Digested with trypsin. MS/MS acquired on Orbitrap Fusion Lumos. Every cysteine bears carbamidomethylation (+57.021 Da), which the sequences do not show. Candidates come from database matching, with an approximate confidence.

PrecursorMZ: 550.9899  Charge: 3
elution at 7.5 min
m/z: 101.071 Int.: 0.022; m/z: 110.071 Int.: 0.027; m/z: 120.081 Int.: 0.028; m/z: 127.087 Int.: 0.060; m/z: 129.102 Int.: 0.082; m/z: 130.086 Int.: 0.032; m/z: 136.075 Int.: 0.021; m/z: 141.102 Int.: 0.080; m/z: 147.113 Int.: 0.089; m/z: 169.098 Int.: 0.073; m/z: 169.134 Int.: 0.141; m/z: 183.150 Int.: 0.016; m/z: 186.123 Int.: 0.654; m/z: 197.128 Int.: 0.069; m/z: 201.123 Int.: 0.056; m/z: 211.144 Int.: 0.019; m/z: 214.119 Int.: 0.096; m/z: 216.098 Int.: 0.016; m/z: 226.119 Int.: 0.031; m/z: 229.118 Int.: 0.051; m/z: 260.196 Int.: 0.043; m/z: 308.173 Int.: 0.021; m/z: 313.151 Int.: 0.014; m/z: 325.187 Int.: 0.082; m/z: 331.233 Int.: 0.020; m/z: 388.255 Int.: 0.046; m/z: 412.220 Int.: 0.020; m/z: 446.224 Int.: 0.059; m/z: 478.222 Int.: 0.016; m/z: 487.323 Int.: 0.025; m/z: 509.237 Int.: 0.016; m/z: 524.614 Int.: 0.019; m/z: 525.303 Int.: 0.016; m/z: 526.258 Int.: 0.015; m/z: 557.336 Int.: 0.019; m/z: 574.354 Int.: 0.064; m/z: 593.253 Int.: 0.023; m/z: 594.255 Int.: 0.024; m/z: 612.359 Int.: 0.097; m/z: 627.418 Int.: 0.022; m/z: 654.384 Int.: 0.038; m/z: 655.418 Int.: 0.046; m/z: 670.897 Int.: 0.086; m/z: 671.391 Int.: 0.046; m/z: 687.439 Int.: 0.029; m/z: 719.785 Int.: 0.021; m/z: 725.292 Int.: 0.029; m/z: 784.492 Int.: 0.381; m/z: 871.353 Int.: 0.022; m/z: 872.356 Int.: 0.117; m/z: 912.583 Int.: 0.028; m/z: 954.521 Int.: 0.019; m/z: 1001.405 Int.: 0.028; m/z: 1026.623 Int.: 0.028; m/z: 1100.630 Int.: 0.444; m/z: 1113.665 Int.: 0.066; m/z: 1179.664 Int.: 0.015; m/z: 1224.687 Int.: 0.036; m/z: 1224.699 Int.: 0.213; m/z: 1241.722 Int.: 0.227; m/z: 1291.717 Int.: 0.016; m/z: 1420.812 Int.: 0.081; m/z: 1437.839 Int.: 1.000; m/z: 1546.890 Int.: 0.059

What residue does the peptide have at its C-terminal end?
It is lysine (K).

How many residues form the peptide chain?
16 residues in total.

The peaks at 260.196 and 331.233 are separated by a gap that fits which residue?
gap=71.037; residue=alanine (A); residue mass=71.037

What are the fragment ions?
1437.839 [y14] | 186.123 [a2] | 784.492 [y8] | 1241.722 [y12] | 1224.699 [y12-NH3] | 169.134 [int VP-CO] | 612.359 [y12-H2O^2] | 214.119 [b2] | 147.113 [y1] | 670.897 [y13^2] | 325.187 [int PVQ] | 129.102 [y1-H2O] | 1420.812 [y14-NH3] | 197.128 [int VP] | 1113.665 [y11] | 574.354 [y6] | 201.123 [int LS] | 388.255 [y4] | 260.196 [y2] | 130.086 [y1-NH3] | 687.439 [y7] | 912.583 [y9] | 1026.623 [y10] | 487.323 [y5] | 101.071 [imm. Q] | 412.220 [int PVQS] | 331.233 [y3] | 211.144 [int PL] | 557.336 [y11^2] | 183.150 [int PL-CO] | 216.098 [int QS] | 525.303 [int PLSVGA] | 526.258 [int PVQSN]

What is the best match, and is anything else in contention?
NVPVQSNKPLSVGALK
Assignment confidence: 99%

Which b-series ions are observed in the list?
b2.